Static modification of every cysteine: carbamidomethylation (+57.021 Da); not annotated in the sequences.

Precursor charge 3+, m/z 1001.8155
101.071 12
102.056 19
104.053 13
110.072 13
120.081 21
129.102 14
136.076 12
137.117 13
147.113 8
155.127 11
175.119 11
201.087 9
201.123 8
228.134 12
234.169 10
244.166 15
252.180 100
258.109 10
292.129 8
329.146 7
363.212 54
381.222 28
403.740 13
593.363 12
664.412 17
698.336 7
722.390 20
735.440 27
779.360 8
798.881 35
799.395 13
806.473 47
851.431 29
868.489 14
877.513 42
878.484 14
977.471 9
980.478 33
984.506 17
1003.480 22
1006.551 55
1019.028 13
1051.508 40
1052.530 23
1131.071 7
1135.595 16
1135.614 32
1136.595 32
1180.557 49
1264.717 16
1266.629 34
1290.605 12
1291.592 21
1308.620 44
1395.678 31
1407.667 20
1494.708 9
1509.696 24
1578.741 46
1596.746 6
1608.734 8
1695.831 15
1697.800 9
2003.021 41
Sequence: R(+10)LEALAAAAEEMENSVQEAEENNIEPK(+8)
Confidence: 99%
Could also be: none close
PTMs: a heavy SILAC label on R1 and a heavy SILAC label on K27 | Formula: C111[13C]12H201N29[15N]6O49S | Error: -0.4 ppm | Matched intensity: 74% | Backbone bonds with an ion: 20 of 26 | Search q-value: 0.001 | From protein: Nucleolar protein 56 (NOP56, A0A8V0XR62) | Residues: 453-479 | Organism: Gallus gallus | Order not fixed by the main ion series: R1-L5, N22-I24
Ion assignments:
101.071 12 Imm-Q
102.056 19 Imm-E
104.053 13 Imm-M
110.072 13 ?
120.081 21 ?
129.102 14 ?
136.076 12 ?
137.117 13 y1-18
147.113 8 ?
155.127 11 y1
175.119 11 ?
201.087 9 internal EA
201.123 8 ?
228.134 12 internal VQ
234.169 10 y2-18
244.166 15 ?
252.180 100 y2
258.109 10 internal QE
292.129 8 ?
329.146 7 internal QEA
363.212 54 y3-18
381.222 28 y3
403.740 13 b8^2
593.363 12 b5
664.412 17 b6
698.336 7 b13^2
722.390 20 y6
735.440 27 b7
779.360 8 ?
798.881 35 b15^2
799.395 13 ?
806.473 47 b8
851.431 29 y7
868.489 14 ?
877.513 42 b9
878.484 14 ?
977.471 9 ?
980.478 33 y8
984.506 17 ?
1003.480 22 b19-18^2
1006.551 55 b10
1019.028 13 ?
1051.508 40 y9
1052.530 23 ?
1131.071 7 ?
1135.595 16 b11
1135.614 32 ?
1136.595 32 ?
1180.557 49 y10
1264.717 16 ?
1266.629 34 b12
1290.605 12 y11-18
1291.592 21 y11-17
1308.620 44 y11
1395.678 31 b13
1407.667 20 y12
1494.708 9 y13
1509.696 24 b14
1578.741 46 b15-18
1596.746 6 b15
1608.734 8 y14
1695.831 15 b16
1697.800 9 ?
2003.021 41 ?

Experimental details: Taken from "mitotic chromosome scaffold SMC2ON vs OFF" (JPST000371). This sample is of Gallus gallus origin. Sample conditions: material: mitotic chromosome scaffold; silac mix: SMC2 on versus SMC2 off. Digestion enzyme: trypsin. The spectra were recorded on LTQ Orbitrap Velos.